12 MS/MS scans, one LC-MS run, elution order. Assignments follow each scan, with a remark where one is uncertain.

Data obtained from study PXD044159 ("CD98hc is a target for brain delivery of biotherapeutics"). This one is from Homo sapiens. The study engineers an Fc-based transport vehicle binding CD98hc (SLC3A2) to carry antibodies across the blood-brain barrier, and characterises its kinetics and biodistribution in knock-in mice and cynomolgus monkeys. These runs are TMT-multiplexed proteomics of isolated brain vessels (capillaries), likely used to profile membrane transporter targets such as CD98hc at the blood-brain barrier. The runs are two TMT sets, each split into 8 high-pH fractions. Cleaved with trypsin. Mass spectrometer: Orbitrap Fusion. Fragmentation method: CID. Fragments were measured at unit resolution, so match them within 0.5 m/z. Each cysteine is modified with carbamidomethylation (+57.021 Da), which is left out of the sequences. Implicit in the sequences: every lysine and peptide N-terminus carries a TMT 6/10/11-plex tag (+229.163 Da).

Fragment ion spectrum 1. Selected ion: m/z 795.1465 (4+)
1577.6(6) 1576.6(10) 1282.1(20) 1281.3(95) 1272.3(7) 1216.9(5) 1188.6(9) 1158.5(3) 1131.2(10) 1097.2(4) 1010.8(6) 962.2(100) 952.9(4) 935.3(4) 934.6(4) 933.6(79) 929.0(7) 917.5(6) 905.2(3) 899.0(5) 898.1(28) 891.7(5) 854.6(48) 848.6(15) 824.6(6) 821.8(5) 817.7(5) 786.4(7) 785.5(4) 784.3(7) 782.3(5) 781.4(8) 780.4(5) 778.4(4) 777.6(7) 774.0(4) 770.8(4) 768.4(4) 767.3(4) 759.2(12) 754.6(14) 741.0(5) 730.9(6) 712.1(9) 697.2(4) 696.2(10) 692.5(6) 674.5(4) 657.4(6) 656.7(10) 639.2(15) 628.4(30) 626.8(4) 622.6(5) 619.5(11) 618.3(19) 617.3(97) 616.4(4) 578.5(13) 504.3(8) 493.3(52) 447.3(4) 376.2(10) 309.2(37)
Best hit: GAP[Oxidation]GDRGEP[Oxidation]GPP[Oxidation]GPAGFAGPP[Oxidation]GADGQP[Oxidation]GAK (0.70)
Peak annotations: 309.2 (y4++), 376.2 (y1), 447.3 (y2), 493.3 (b8++), 504.3 (y3), 578.5 (b10++), 617.3 (y4), 618.3 (y4 13C), 626.8 (b11++), 628.4 (y11++), 656.7 (y12++), 692.5 (y13++), 712.1 (b13++), 781.4 (b6-H2O), 824.6 (b16++), 898.1 (b17++ or y18-H2O++), 917.5 (y7), 933.6 (b18++), 952.9 (b19-H2O++), 962.2 (b19++), 1010.8 (b20++), 1097.2 (y22++), 1131.2 (b23++), 1158.5 (y10), 1188.6 (b24++), 1272.3 (b26-H2O++), 1281.3 (b26++)

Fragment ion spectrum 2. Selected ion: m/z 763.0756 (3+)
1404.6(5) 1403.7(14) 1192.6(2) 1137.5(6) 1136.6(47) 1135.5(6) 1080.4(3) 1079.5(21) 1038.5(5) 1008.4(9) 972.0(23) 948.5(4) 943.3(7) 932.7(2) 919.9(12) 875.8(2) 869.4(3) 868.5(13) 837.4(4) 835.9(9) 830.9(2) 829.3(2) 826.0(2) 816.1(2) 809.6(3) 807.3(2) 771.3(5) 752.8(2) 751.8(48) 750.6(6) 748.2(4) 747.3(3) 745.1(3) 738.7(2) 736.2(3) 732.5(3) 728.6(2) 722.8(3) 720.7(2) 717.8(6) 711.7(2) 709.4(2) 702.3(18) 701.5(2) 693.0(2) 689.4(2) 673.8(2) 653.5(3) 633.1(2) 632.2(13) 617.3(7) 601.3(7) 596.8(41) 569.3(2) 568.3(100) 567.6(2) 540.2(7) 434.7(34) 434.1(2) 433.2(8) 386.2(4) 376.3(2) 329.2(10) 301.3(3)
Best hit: VGPP[Oxidation]GPSGNAGP[Oxidation]P[Oxidation]GPP[Oxidation]GPAGK (0.25); VGPP[Oxidation]GPSGNAGPP[Oxidation]GP[Oxidation]P[Oxidation]GPAGK (0.20); VGPP[Oxidation]GPSGNAGP[Oxidation]P[Oxidation]GPPGP[Oxidation]AGK (0.10)
These differ only in where the modification sits.
Peak annotations under the best match: 329.2 (b1), 376.3 (y1), 386.2 (b2), 433.2 (y2), 434.1 (y2 13C), 434.7 (y7++), 540.2 (b10++), 568.3 (a4 or b11++), 601.3 (y4), 653.5 (b5), 701.5 (b14-H2O++), 732.5 (b6-H2O), 771.3 (y6), 837.4 (b7), 868.5 (y7), 869.4 (y7 13C), 1008.4 (b9), 1038.5 (y9), 1079.5 (b10), 1080.4 (b10 13C), 1136.6 (b11), 1137.5 (b11 13C)

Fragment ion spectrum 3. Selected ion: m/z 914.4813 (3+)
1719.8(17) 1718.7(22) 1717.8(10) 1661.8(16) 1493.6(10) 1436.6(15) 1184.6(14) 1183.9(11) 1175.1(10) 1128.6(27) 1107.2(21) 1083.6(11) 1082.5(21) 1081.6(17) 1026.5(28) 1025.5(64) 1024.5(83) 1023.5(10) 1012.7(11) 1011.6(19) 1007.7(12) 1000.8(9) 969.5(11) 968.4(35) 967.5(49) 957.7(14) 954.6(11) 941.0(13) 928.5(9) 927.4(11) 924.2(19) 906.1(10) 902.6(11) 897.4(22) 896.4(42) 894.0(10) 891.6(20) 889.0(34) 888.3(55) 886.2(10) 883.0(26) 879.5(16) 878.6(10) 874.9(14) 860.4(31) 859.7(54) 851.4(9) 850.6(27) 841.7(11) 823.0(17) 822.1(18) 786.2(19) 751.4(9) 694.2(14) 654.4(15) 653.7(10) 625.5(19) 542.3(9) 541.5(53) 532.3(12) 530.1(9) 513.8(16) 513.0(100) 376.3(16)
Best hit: GEGGPP[Oxidation]GVAGPP[Oxidation]GGSGPAGPP[Oxidation]GPQGVK (0.30)
Peak annotations: 376.3 (y1), 513.0 (y8++ or b10++), 530.1 (b4), 532.3 (y3), 541.5 (y9++), 625.5 (y11++), 822.1 (b18-H2O++), 850.6 (b19-H2O++ or y17-H2O++), 859.7 (y17++ or b19++), 888.3 (y18++), 896.4 (b8), 897.4 (b8 13C), 927.4 (y7), 967.5 (b9), 968.4 (b9 13C), 1024.5 (y8 or b10), 1081.6 (y9), 1183.9 (b26++), 1717.8 (b19 or y17)

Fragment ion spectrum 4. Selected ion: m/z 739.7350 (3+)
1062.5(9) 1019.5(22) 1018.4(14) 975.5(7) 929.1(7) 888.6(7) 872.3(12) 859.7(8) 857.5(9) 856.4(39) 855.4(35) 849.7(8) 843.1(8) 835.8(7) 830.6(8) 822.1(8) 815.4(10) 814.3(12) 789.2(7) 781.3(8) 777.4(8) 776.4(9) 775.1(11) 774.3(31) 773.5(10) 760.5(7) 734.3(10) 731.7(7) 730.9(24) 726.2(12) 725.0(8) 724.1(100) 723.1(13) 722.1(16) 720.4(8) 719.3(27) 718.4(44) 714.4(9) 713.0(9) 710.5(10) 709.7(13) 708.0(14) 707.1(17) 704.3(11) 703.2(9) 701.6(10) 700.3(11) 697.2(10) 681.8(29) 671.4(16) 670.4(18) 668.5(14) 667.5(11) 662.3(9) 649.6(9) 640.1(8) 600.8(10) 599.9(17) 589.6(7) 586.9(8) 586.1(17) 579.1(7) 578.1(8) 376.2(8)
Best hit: VLMQ[Deamidated]LCSHYGQPVLSVR (0.65); VLMQLCSHYGQPVLSVR at M+1 (0.20)
A deamidated peptide is hard to tell from a heavier isotope of the unmodified one.
Taxon: Homo sapiens
Peak annotations under the best match: 578.1 (y10++), 670.4 (y6), 681.8 (b9++), 774.3 (b11++), 855.4 (y8), 872.3 (b13++), 888.6 (y15++), 929.1 (b14++), 975.5 (b6), 1018.4 (y9), 1062.5 (b7)

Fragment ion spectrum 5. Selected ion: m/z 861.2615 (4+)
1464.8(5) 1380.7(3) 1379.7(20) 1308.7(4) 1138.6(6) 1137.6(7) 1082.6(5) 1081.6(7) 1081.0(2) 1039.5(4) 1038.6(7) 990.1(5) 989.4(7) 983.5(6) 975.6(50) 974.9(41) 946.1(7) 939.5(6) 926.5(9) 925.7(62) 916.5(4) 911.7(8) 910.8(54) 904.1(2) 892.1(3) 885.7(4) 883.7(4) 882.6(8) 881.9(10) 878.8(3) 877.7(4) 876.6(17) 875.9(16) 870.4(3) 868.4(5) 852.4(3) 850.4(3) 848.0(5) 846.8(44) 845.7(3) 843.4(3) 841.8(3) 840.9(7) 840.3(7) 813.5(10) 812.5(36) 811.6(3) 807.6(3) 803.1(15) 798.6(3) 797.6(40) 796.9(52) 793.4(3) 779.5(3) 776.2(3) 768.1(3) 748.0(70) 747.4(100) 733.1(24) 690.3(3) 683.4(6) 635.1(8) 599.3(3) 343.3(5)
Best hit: AGAGLGGVP[Oxidation]GVGGLGVSAGAVVPQPGAGVKPGK (0.30)
Peak annotations: 599.3 (b5), 635.1 (y9++), 733.1 (b16++), 747.4 (y11++), 796.9 (y12++), 803.1 (b18-H2O++), 812.5 (b8), 813.5 (b8 13C), 846.8 (y13++), 875.9 (b20++), 881.9 (y14++), 910.8 (y26+++ or y15++), 925.7 (b21++ or b9), 946.1 (y16++), 974.9 (b22++), 1081.6 (b11), 1082.6 (b11 13C), 1308.7 (b14), 1379.7 (y10-NH3), 1380.7 (y10-NH3 13C), 1464.8 (b16)

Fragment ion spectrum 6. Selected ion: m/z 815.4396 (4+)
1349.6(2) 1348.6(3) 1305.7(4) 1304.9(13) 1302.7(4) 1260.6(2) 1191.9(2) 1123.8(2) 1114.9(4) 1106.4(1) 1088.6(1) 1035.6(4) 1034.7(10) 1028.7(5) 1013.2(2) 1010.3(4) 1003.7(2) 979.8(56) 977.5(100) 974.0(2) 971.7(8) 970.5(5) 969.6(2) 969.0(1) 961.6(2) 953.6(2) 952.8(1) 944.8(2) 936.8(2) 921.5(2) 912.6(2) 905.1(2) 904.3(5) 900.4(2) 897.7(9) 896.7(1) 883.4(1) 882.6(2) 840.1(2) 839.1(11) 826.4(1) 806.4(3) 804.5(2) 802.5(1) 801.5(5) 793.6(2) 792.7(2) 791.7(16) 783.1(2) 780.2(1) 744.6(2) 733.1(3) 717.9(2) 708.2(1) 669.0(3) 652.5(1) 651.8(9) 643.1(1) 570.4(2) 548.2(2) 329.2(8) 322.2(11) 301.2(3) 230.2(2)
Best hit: VPGSPTNLANRQPDFISFGLVGGRPEFR at M+1 (0.90)
Theoretical neutral mass: 3256.7308 Da
Matched intensity: 70%
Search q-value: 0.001
Taxon: Homo sapiens
Peak annotations: 301.2 (a1), 322.2 (y2), 329.2 (b1), 548.2 (y4), 669.0 (b11++), 733.1 (b12++), 791.7 (y14++), 801.5 (y7-NH3), 802.5 (y7-NH3 13C), 839.1 (b14++), 897.7 (y16++), 912.6 (b15++), 961.6 (y17++), 977.5 (y27+++ or b8-H2O), 979.8 (b26+++), 1003.7 (b17-H2O++), 1028.7 (b27+++), 1114.9 (b19++), 1304.9 (y12-NH3), 1305.7 (y12-NH3 13C)

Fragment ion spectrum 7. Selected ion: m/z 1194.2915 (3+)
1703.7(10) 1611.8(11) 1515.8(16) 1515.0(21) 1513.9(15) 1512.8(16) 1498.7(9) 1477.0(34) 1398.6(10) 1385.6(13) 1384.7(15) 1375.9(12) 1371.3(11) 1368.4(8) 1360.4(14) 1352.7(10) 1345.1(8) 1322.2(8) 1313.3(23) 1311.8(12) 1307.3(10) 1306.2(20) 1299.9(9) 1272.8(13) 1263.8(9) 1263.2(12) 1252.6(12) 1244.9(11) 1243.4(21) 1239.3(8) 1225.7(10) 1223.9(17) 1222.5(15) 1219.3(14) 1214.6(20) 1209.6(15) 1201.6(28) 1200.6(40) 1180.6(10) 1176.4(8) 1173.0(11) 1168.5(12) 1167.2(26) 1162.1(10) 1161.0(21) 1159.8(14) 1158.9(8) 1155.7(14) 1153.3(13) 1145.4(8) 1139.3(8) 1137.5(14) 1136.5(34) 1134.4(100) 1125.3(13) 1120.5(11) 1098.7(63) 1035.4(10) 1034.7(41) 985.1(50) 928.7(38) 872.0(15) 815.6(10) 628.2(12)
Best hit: CTATNAAGTTQSHVLLLVQALPQISM[Oxidation]PQEVR at M+1 (0.80)
Peak annotations: 628.2 (y5), 815.6 (b14++), 872.0 (b15++), 928.7 (b16++), 985.1 (b17++), 1034.7 (b18++), 1098.7 (b19++), 1125.3 (b20-H2O++), 1134.4 (b20++), 1200.6 (y10), 1239.3 (b22++), 1252.6 (y22++), 1384.7 (y12), 1385.6 (y12 13C), 1477.0 (b26++), 1512.8 (y13), 1513.9 (y13 13C), 1611.8 (y14), 1703.7 (b30++)

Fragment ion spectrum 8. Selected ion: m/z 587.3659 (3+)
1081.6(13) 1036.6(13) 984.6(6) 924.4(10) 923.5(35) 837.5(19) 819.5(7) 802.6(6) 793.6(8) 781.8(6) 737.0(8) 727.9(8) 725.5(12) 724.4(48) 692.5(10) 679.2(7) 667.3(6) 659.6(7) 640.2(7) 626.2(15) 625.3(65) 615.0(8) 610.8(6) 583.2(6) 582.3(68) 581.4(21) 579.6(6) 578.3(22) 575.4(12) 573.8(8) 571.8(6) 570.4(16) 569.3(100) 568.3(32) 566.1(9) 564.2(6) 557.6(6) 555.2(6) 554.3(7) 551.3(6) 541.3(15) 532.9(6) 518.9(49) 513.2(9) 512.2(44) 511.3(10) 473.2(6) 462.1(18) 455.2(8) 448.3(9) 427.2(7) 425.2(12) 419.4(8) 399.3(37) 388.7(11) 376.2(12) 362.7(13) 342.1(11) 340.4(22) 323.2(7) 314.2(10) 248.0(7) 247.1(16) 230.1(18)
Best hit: PALAPPFIVISHLR (0.90)
Theoretical neutral mass: 1759.0712 Da
Matched intensity: 57%
Peak annotations: 340.4 (b5++), 362.7 (y6++), 388.7 (b6++), 419.4 (y7++), 425.2 (y3), 462.1 (b7++), 511.3 (b3), 512.2 (y4), 513.2 (y4 13C), 518.9 (b8++), 541.3 (y9++), 554.3 (a4), 568.3 (b9++), 582.3 (b4), 583.2 (b4 13C), 625.3 (y5), 626.2 (y5 13C), 724.4 (y6), 725.5 (y6 13C), 727.9 (b12-H2O++), 737.0 (b12++), 793.6 (b13++), 819.5 (y7-H2O), 837.5 (y7), 923.5 (b7), 924.4 (b7 13C), 984.6 (y8), 1036.6 (b8), 1081.6 (y9)

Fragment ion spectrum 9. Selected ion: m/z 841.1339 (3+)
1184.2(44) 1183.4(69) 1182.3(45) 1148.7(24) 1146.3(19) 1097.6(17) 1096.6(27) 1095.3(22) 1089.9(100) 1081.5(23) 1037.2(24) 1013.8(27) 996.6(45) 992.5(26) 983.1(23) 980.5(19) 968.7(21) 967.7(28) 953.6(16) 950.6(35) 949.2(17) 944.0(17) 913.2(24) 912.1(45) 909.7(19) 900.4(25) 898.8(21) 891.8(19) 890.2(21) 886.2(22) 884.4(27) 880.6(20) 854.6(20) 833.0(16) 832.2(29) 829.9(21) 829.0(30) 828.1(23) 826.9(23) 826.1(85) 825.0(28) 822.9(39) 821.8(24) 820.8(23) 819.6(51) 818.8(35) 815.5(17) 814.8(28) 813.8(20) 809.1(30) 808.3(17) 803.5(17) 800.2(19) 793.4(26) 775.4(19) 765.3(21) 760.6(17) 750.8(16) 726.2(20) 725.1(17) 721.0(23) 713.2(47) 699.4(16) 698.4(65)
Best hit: IWSSYTEYIFFRPPQK at M+1 (0.95)
Theoretical neutral mass: 2519.3619 Da
Matched intensity: 26%
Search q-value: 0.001
Taxon: Homo sapiens
Peak annotations: 698.4 (y4), 699.4 (y4 13C), 713.2 (y9++), 760.6 (b10++), 828.1 (y11++), 854.6 (y5), 909.7 (y12++), 912.1 (b12++), 996.6 (y14++), 1089.9 (y15++), 1096.6 (b7), 1097.6 (b7 13C), 1148.7 (y7)

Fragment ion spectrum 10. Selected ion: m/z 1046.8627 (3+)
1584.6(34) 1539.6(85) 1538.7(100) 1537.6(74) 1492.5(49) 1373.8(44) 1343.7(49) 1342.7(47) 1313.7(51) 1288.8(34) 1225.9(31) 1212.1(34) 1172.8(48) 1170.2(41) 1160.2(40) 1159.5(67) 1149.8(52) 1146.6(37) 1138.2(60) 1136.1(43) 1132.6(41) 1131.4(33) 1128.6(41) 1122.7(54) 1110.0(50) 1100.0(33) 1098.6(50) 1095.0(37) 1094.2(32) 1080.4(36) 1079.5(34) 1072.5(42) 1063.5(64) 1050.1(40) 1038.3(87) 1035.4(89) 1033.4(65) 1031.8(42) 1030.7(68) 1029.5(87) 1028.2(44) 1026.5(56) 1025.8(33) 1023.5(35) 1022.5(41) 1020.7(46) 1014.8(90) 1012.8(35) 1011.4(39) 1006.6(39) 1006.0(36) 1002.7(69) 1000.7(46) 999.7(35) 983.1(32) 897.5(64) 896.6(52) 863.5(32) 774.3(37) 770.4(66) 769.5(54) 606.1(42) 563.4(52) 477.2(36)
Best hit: YAVWFGGSMLASTPEFYQVCHTK at M+1 (0.30)
Peak annotations: 477.2 (y2), 563.4 (b3), 774.3 (y4), 863.5 (y12++), 896.6 (b5), 1537.6 (y10)

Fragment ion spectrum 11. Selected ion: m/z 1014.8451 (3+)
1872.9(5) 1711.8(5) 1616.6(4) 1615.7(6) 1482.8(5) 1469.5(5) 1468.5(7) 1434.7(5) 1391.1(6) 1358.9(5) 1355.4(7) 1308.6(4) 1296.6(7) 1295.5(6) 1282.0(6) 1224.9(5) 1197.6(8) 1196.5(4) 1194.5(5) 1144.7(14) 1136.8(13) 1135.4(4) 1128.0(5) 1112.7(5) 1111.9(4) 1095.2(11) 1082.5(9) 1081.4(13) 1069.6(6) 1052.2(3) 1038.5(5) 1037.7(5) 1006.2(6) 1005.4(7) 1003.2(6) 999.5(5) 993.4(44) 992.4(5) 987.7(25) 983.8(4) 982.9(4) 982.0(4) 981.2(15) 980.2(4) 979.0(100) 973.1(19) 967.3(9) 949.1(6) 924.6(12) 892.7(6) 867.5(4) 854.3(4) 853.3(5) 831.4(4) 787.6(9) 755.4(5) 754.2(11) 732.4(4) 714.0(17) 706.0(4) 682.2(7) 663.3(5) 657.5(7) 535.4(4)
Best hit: KFSTM[Oxidation]PFLFCNINNVCNFASR at M+1 (0.75); KFSTM[Oxidation]PFLFCN[Deamidated]INNVCNFASR (0.10)
A deamidated peptide is hard to tell from a heavier isotope of the unmodified one.
Taxon: Homo sapiens
Peak annotations under the best match: 535.4 (b5++), 657.5 (b7++), 714.0 (b8++), 754.2 (y6), 755.4 (y6 13C), 787.6 (b9++), 853.3 (y7), 867.5 (b10++), 924.6 (b11++), 967.3 (y8), 981.2 (b12++), 1069.6 (b5), 1081.4 (y9), 1082.5 (y9 13C), 1095.2 (b14++), 1144.7 (b15++), 1194.5 (y10), 1296.6 (b7-NH3), 1308.6 (y11), 1468.5 (y12), 1469.5 (y12 13C), 1615.7 (y13), 1616.6 (y13 13C)

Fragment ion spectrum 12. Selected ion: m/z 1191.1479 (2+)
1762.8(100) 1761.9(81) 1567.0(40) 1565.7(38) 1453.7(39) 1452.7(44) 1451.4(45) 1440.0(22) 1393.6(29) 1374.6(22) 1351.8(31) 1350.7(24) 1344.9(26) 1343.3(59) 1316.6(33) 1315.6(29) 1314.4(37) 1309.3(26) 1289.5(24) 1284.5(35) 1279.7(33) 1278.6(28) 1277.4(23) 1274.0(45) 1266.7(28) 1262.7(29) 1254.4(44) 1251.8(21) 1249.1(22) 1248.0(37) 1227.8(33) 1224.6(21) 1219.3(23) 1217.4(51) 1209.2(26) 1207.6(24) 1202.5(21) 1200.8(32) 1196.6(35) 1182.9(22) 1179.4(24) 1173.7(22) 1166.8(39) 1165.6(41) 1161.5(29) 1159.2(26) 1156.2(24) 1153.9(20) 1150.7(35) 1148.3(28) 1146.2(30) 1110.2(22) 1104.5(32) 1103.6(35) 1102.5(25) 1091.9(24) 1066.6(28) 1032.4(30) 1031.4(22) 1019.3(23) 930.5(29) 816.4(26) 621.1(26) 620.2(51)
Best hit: unidentified